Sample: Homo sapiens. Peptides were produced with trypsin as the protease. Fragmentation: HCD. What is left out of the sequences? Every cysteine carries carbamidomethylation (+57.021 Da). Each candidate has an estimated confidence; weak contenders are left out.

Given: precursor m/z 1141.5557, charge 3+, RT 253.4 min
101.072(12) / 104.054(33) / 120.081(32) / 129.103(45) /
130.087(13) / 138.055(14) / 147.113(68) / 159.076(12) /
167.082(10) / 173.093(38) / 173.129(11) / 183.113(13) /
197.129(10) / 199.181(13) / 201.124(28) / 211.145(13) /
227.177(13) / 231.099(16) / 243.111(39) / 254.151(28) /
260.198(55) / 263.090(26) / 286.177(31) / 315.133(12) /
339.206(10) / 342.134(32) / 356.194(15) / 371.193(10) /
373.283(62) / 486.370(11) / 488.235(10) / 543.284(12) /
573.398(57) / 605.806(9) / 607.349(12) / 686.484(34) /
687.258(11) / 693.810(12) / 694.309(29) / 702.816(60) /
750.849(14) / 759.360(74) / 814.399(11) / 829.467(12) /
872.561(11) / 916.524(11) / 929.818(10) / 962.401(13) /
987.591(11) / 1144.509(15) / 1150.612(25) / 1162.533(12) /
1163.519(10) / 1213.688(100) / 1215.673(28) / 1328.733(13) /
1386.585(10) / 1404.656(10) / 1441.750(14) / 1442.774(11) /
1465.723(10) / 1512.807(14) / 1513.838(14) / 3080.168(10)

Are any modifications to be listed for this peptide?
No, none.

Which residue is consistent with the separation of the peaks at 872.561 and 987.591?
Taking the difference yields 115.030, in agreement with aspartate (D), residue mass 115.027.

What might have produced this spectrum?
ISADTTDNSGTVNQIMMMANNPEDWLSLLLK (99%)

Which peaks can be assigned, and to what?
101.072 [immonium Q]; 104.054 [immonium M]; 129.103 [y1-H2O]; 130.087 [y1-NH3]; 147.113 [y1]; 159.076 [int. SA]; 173.129 [a2]; 183.113 [b2-H2O]; 199.181 [int. LL-CO]; 201.124 [b2]; 227.177 [int. LL]; 243.111 [int. NQ]; 254.151 [b3-H2O]; 260.198 [y2]; 263.090 [int. MM]; 342.134 [int. PED]; 356.194 [int. NQI]; 373.283 [y3]; 486.370 [y4]; 488.235 [b5]; 573.398 [y5]; 607.349 [y10++]; 686.484 [y6]; 872.561 [y7]; 962.401 [b10]; 987.591 [y8]; 1144.509 [b12-H2O]; 1162.533 [b12]; 1213.688 [y10]; 1512.807 [y13]

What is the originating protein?
Dual specificity protein kinase TTK (TTK, P33981), residues 41 to 71.

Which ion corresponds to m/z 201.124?
The identity of the m/z 201.124 peak is b2: the first 2 residues (IS), charge 1+.

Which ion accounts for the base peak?
The peak at m/z 1213.688 is the ion y10, which here means the last 10 residues (PEDWLSLLLK), charge 1+.